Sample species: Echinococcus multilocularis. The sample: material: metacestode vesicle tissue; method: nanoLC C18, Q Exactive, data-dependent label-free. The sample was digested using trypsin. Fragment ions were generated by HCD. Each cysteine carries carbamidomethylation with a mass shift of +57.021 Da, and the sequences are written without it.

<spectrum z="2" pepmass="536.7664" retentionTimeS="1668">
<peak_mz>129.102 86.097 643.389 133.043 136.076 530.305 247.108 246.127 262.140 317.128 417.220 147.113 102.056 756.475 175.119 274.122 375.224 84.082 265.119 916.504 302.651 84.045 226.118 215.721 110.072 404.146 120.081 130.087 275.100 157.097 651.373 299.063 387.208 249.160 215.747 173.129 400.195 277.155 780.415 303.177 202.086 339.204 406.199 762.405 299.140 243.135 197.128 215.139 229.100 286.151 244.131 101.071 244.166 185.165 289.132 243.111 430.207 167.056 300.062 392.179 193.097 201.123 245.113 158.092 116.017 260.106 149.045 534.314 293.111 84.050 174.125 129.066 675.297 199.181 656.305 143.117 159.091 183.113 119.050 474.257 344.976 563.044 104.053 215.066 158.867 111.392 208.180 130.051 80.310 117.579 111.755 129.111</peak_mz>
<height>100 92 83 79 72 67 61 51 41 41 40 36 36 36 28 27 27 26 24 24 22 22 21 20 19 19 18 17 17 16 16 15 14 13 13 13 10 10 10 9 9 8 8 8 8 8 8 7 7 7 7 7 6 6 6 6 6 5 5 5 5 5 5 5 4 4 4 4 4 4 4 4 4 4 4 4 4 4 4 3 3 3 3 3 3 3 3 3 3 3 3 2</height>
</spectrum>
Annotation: 129.102 (y1-H2O) | 86.097 (imm(L/I)) | 136.076 (imm(Y)) | 262.140 (y2) | 147.113 (y1) | 102.056 (a1) | 375.224 (y3) | 84.082 (imm(K-NH3)) | 265.119 (a2) | 84.045 (imm(E-H2O)) | 404.146 (b3-H2O) | 130.087 (y1-NH3) | 275.100 (b2-H2O) | 651.373 (y5) | 780.415 (y6) | 406.199 (internal-YEL) | 762.405 (y6-H2O) | 244.131 (y2-H2O) | 392.179 (internal-YLD) | 245.113 (y2-NH3) | 293.111 (b2)
Candidates, best first: {"EYELYLDK": "secure"}
Modifications: none
Formula: C50H73N9O17
Calculated monoisotopic mass: 1071.5124 Da
Precursor error: +5.4 ppm
Matched intensity: 38%
Bonds covered: 5 of 7
Organism: Echinococcus multilocularis
Precursor neutral mass: 1071.518 Da
Residues the ladder does not order: E1-Y2, L4-Y5
Likely also present: GVCLLINQR (2+), giving 157.097 (b2) | 175.119 (y1) | 303.177 (y2) | 317.128 (b3) | 417.220 (y3) | 530.305 (y4) | 643.389 (y5) | 756.475 (y6) | 916.504 (y7)